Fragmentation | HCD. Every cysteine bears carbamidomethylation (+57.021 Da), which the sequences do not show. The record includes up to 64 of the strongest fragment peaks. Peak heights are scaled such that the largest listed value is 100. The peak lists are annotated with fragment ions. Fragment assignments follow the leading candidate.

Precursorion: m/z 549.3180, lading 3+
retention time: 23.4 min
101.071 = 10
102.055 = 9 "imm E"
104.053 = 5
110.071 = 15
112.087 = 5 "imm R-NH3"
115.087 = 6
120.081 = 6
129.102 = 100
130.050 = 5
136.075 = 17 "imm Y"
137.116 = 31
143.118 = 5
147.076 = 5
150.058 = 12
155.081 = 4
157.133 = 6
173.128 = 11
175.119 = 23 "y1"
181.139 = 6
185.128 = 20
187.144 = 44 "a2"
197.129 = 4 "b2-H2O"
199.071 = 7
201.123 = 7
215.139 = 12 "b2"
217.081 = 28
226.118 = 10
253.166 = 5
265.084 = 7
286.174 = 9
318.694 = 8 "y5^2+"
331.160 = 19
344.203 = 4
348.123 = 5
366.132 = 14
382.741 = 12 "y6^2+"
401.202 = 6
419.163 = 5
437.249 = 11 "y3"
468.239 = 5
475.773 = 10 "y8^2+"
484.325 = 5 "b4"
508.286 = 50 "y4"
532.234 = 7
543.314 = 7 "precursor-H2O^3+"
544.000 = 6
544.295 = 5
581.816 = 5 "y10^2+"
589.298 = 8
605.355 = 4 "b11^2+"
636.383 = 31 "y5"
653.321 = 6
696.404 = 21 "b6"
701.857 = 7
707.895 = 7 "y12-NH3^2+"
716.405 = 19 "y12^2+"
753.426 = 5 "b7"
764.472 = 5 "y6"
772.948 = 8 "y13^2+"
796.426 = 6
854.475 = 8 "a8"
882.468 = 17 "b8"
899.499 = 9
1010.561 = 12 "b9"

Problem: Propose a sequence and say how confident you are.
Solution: TLIRPDGEKKAYVR
Probability: 0.99